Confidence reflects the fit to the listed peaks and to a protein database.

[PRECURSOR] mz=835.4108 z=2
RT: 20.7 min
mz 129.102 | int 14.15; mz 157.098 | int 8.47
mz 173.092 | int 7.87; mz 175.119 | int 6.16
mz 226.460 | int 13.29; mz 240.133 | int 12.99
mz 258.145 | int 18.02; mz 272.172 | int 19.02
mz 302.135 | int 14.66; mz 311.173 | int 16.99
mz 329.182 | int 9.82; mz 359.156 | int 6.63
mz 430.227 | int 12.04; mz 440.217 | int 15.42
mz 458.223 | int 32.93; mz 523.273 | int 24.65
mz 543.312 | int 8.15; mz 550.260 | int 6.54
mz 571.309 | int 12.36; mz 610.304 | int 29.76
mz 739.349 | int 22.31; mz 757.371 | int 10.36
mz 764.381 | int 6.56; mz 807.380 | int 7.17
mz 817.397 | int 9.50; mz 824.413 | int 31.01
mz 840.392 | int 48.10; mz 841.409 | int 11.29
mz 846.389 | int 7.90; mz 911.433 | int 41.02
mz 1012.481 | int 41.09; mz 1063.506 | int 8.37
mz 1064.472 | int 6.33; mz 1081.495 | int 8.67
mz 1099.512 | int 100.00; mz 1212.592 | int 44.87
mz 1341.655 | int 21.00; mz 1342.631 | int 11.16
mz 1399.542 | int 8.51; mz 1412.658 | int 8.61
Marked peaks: 175.119 y1 | 523.273 y4 | 610.304 y5 | 739.349 y6 | 840.392 y7 | 911.433 y8 | 1012.481 y9 | 1099.512 y10 | 550.260 y10 2+ | 1212.592 y11 | 757.371 y14 2+ | 157.098 b2 | 258.145 b3 | 329.182 b4 | 458.223 b5 | 571.309 b6 | 1081.495 y10-H2O | 240.133 b3-H2O | 311.173 b4-H2O | 440.217 b5-H2O | 129.102 a2 | 430.227 a5 | 543.312 a6 | 173.092 int. TA | 302.135 int. TAE
Match: GVTAEISTATESPNHR
How sure: almost certain
Not ruled out: none
Elemental formula: C68H112N22O27
Mass error: +0.2 ppm
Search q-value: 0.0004

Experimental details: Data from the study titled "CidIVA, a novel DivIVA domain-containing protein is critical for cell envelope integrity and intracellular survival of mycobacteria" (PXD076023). Sample details: organism: Mycobacterium smegmatis; material: cell lysate immunoprecipitate; treatment: anti-FLAG pull-down; time: 12 h growth. Enzyme: trypsin. Run on orbitrap, fragmented with HCD.